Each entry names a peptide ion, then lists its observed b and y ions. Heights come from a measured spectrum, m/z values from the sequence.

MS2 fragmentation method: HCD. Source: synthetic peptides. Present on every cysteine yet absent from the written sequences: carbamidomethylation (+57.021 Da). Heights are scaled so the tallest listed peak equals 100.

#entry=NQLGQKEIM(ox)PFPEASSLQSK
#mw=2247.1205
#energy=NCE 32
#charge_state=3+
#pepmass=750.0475
147.113 8 (y1)
234.145 5 (y2)
243.109 47 (b2)
356.193 14 (b3)
362.203 8 (y3)
399.709 3 (b7(2+))
413.214 3 (b4)
425.219 2 (y8(2+))
456.251 1 (b8(2+))
473.746 12 (y9(2+))
475.287 6 (y4)
529.769 2 (b9(2+))
541.273 4 (b5)
562.320 9 (y5)
649.352 11 (y6)
720.389 19 (y7)
798.410 13 (b7)
800.395 5 (b14(2+))
849.431 8 (y8)
911.495 11 (b8)
918.464 2 (y16(2+))
946.484 100 (y9)
946.975 2 (y17(2+))
1058.530 11 (b9)
1093.552 5 (y10)
1190.605 20 (y11)
1337.641 2 (y12)
//

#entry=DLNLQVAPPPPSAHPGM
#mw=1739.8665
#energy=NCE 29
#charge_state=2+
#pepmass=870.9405
150.058 1 (y1)
229.118 4 (b2)
304.133 2 (y3)
343.161 23 (b3)
441.191 2 (y4)
445.713 1 (y9(2+))
456.245 15 (b4)
494.239 4 (y10(2+))
512.229 1 (y5)
529.758 1 (y11(2+))
584.304 9 (b5)
683.372 12 (b6)
696.313 2 (y7)
719.378 1 (b14(2+))
754.409 10 (b7)
793.366 14 (y8)
851.462 6 (b8)
890.419 17 (y9)
948.515 1 (b9)
987.472 100 (y10)
1058.509 27 (y11)
1157.577 10 (y12)
1285.636 2 (y13)
1398.720 1 (y14)
//

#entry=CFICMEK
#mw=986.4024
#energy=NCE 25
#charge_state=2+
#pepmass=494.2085
147.113 14 (y1)
276.155 8 (y2)
308.106 35 (b2)
340.659 4 (y5(2+))
407.196 11 (y3)
414.193 1 (y6(2+))
421.190 11 (b3)
567.227 52 (y4)
581.221 3 (b4)
680.311 100 (y5)
712.262 1 (b5)
827.379 23 (y6)
841.304 2 (b6)
//

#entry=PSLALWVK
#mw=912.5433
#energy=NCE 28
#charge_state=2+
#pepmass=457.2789
147.113 22 (y1)
185.092 36 (b2)
246.181 12 (y2)
298.176 9 (b3)
369.213 13 (b4)
432.261 13 (y3)
482.297 10 (b5)
545.345 12 (y4)
616.382 36 (y5)
668.377 12 (b6)
729.466 57 (y6)
767.445 7 (b7)
816.498 100 (y7)
//